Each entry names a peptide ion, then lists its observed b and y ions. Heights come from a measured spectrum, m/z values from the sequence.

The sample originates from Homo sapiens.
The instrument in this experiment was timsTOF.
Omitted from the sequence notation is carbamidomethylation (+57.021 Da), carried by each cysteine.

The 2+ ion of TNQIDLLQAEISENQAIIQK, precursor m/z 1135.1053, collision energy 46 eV
• [275.171:83] [y2]
• [388.255:53] [y3]
• [457.241:83] [b4]
• [501.340:61] [y4]
• [572.267:76] [b5]
• [685.352:64] [b6]
• [700.435:68] [y6]
• [798.436:91] [b7]
• [814.478:61] [y7]
• [926.494:40] [b8]
• [997.531:41] [b9]
• [1030.553:66] [y9]
• [1126.574:100] [b10]
• [1143.637:32] [y10]
• [1239.658:34] [b11]
• [1272.679:24] [y11]
• [1326.690:52] [b12]
• [1455.733:66] [b13]
• [1471.775:40] [y13]

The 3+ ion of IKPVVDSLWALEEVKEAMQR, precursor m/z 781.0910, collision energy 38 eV
• [242.186:13] [b2]
• [339.239:17] [b3]
• [381.700:53] [y6++]
• [431.234:45] [y7++]
• [434.218:16] [y3]
• [495.755:22] [y8++]
• [505.255:24] [y4]
• [537.376:23] [b5]
• [555.321:15] [b10++]
• [616.819:25] [y10++]
• [634.298:13] [y5]
• [652.337:20] [y11++]
• [652.403:16] [b6]
• [739.435:12] [b7]
• [740.906:10] [b13++]
• [745.377:42] [y12++]
• [762.393:12] [y6]
• [801.919:26] [y13++]
• [852.519:8] [b8]
• [854.488:9] [b15++]
• [861.461:14] [y7]
• [902.949:13] [y15++]
• [952.483:14] [y16++]
• [954.527:8] [b17++]
• [990.504:23] [y8]
• [1002.017:26] [y17++]
• [1050.543:100] [y18++]
• [1109.635:12] [b10]
• [1114.591:13] [y19++]
• [1119.546:24] [y9]
• [1232.630:17] [y10]
• [1303.667:22] [y11]
• [1489.747:10] [y12]
• [1689.863:11] [y14]

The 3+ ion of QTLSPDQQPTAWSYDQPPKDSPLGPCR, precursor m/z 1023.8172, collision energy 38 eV
• [343.198:55] [b3]
• [430.230:20] [b4]
• [489.224:41] [y4]
• [612.314:39] [y11++]
• [642.309:43] [b6]
• [676.343:63] [y12++]
• [786.393:24] [y7]
• [858.904:99] [y15++]
• [898.427:36] [b8]
• [1086.513:74] [y19++]
• [1150.542:65] [y20++]
• [1214.571:100] [y21++]
• [1320.611:49] [y23++]
• [1364.127:96] [y24++]
• [1420.669:32] [y25++]

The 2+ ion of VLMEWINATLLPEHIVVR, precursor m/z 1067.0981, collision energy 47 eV
• [274.187:13] [y2]
• [344.200:22] [b3]
• [373.256:8] [y3]
• [473.243:24] [b4]
• [486.340:12] [y4]
• [623.399:16] [y5]
• [659.322:9] [b5]
• [752.441:10] [y6]
• [772.406:26] [b6]
• [849.494:100] [y7]
• [886.449:48] [b7]
• [957.486:14] [b8]
• [962.578:30] [y8]
• [1058.534:16] [b9]
• [1075.662:57] [y9]
• [1171.618:41] [b10]
• [1176.710:26] [y10]
• [1247.747:14] [y11]
• [1284.702:16] [b11]
• [1361.790:21] [y12]
• [1474.874:20] [y13]

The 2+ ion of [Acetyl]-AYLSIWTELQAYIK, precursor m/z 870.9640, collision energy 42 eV
• [260.197:56] [y2]
• [277.118:100] [b2]
• [390.202:98] [b3]
• [423.260:17] [y3]
• [477.234:22] [b4]
• [494.297:19] [y4]
• [590.318:40] [b5]
• [622.356:24] [y5]
• [735.440:16] [y6]
• [776.398:52] [b6]
• [864.483:37] [y7]
• [877.445:28] [b7]
• [965.530:67] [y8]
• [1006.488:13] [b8]
• [1119.572:19] [b9]
• [1151.609:23] [y9]
• [1247.631:24] [b10]
• [1264.694:58] [y10]
• [1318.668:17] [b11]
• [1351.726:25] [y11]
• [1464.810:28] [y12]
• [1481.731:11] [b12]

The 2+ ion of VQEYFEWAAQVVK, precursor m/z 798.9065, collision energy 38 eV
• [228.134:40] [b2]
• [246.181:42] [y2]
• [345.250:35] [y3]
• [357.177:56] [b3]
• [473.308:49] [y4]
• [520.240:39] [b4]
• [544.345:45] [y5]
• [615.382:88] [y6]
• [667.309:18] [b5]
• [796.351:39] [b6]
• [801.462:100] [y7]
• [930.504:60] [y8]
• [982.430:38] [b7]
• [1053.468:53] [b8]
• [1077.573:46] [y9]
• [1240.636:40] [y10]
• [1252.563:55] [b10]
• [1369.679:25] [y11]

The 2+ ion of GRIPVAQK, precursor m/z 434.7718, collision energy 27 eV
• [327.214:34] [b3]
• [346.208:13] [y3]
• [523.335:100] [b5]
• [542.330:29] [y5]
• [594.372:100] [b6]
• [655.414:28] [y6]
• [722.431:48] [b7]

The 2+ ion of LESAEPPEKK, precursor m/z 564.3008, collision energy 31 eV
• [243.134:23] [b2]
• [275.208:45] [y2]
• [330.166:20] [b3]
• [401.203:32] [b4]
• [501.303:50] [y4]
• [530.246:42] [b5]
• [598.356:100] [y5]
• [724.351:11] [b7]
• [727.398:11] [y6]
• [798.436:14] [y7]
• [853.394:31] [b8]
• [885.468:36] [y8]
• [1014.510:10] [y9]

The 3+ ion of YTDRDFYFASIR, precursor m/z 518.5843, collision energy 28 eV
• [288.203:14] [y2]
• [375.235:31] [y3]
• [446.272:68] [y4]
• [536.246:42] [b4]
• [587.804:41] [y9++]
• [590.259:45] [b9++]
• [593.341:66] [y5]
• [645.317:100] [y10++]
• [651.273:36] [b5]
• [695.841:81] [y11++]
• [756.404:86] [y6]
• [798.342:91] [b6]
• [961.405:26] [b7]
• [1018.499:20] [y8]
• [1108.473:26] [b8]

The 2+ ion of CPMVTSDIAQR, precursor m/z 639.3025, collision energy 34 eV
• [258.091:28] [b2]
• [303.178:58] [y2]
• [374.215:38] [y3]
• [389.131:57] [b3]
• [487.299:49] [y4]
• [488.200:57] [b4]
• [602.326:54] [y5]
• [689.358:39] [y6]
• [790.405:100] [y7]
• [791.306:49] [b7]
• [889.474:53] [y8]
• [1020.514:43] [y9]

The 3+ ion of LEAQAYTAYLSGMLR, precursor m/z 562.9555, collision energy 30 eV
• [513.267:41] [b5]
• [563.297:100] [y5]
• [676.330:58] [b6]
• [676.381:54] [y6]
• [839.444:59] [y7]
• [848.415:82] [b8]
• [910.482:63] [y8]
• [1011.478:40] [b9]

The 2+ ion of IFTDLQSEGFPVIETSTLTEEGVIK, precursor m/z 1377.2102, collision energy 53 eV
• [359.265:21] [y3]
• [416.287:24] [y4]
• [477.234:27] [b4]
• [590.318:31] [b5]
• [674.372:28] [y6]
• [718.377:100] [b6]
• [775.420:37] [y7]
• [805.409:29] [b7]
• [888.504:17] [y8]
• [934.452:48] [b8]
• [991.473:31] [b9]
• [1076.583:19] [y10]
• [1138.542:36] [b10]
• [1177.631:21] [y11]
• [1235.594:16] [b11]
• [1306.674:20] [y12]
• [1334.663:31] [b12]
• [1419.758:28] [y13]
• [1518.826:20] [y14]
• [1576.789:18] [b14]
• [1615.879:29] [y15]

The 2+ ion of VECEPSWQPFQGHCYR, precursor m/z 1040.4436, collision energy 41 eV
• [635.272:100] [y4]
• [692.293:71] [y5]
• [820.352:71] [y6]
• [1016.414:69] [b8]
• [1192.532:74] [y9]

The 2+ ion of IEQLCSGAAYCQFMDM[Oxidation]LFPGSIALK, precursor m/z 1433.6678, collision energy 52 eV
• [588.372:76] [y6]
• [685.424:100] [y7]
• [832.493:44] [y8]
• [859.398:43] [b8]
• [930.435:48] [b9]
• [945.577:35] [y9]
• [1093.498:21] [b10]